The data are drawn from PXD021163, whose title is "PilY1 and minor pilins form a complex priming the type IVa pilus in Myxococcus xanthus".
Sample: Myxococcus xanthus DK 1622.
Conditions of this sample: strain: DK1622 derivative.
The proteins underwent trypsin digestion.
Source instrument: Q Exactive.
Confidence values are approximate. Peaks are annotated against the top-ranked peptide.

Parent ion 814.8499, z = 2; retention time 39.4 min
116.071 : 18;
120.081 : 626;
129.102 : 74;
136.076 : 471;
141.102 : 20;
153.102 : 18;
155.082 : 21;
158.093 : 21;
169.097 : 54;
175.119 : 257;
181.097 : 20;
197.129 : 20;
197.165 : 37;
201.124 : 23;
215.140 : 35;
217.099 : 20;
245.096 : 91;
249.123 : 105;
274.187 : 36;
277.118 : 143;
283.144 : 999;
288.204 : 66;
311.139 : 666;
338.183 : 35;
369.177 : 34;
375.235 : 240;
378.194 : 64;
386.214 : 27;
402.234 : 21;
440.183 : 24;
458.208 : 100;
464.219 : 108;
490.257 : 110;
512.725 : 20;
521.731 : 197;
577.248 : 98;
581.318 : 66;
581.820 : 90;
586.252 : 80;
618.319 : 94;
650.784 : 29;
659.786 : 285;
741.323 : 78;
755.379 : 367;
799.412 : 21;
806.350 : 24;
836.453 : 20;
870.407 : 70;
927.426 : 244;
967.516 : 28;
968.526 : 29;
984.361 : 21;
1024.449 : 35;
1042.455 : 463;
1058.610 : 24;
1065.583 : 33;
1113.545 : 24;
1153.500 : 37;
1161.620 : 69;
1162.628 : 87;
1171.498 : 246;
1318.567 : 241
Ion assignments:
120.081 imm(F)
136.076 imm(Y)
158.093 y1-NH3
175.119 y1
201.124 int(TV)
249.123 int(FE-CO)
274.187 y2
277.118 int(FE)
283.144 a2
311.139 b2
375.235 y3
378.194 y6 2+
440.183 int(YFE)
458.208 b3
464.219 y8 2+
490.257 y4
512.725 y9-H2O 2+
521.731 y9 2+
577.248 y10-H2O 2+
586.252 y10 2+
618.319 y5
650.784 y11-H2O 2+
659.786 y11 2+
741.323 y12 2+
755.379 y6
870.407 y7
927.426 y8
1024.449 y9-H2O
1042.455 y9
1171.498 y10
1318.567 y11
Candidate: FYFEDGDHQDTVR (almost certain)
Chemical formula: C72H97N19O25
Calculated mass: 1627.6903 Da
Explained intensity: 85%
Bonds covered: 12 of 12
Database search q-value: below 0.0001
Organism: Myxococcus xanthus